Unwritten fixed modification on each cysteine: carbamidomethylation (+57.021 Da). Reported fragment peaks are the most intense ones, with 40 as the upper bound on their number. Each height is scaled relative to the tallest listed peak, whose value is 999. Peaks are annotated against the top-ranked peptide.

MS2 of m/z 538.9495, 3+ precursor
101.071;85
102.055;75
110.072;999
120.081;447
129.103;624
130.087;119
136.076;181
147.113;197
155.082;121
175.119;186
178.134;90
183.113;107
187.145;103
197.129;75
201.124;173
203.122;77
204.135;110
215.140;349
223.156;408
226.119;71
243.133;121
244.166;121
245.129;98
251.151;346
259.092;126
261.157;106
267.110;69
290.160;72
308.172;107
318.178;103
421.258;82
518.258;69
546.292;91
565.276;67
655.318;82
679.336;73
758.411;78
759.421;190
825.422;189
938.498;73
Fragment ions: imm E (102.055), y1-H2O (129.103), y1-NH3 (130.087), y1 (147.113), y2 (204.135), a2 (215.140), b2 (243.133), y3 (318.178), y5 (546.292)
Putative peptide: IEEVLNNEKLDNGK
Match confidence: 0.90
Chemical formula: C68H115N19O26
Precursor error: +0.4 ppm
Intensity explained: 26%
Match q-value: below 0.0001
Observed mass: 1613.827 Da

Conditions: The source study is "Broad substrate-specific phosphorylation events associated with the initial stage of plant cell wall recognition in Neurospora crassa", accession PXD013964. The sample originates from Neurospora crassa. The sample: strain: FGSC 2489; genotype: wild type; medium: Vogel's salts, pre-grown on 2% sucrose; treatment: cellobiose; dose: 0.5%; time: 2 minute. For digestion, trypsin was used. Note that the instrument was Q Exactive.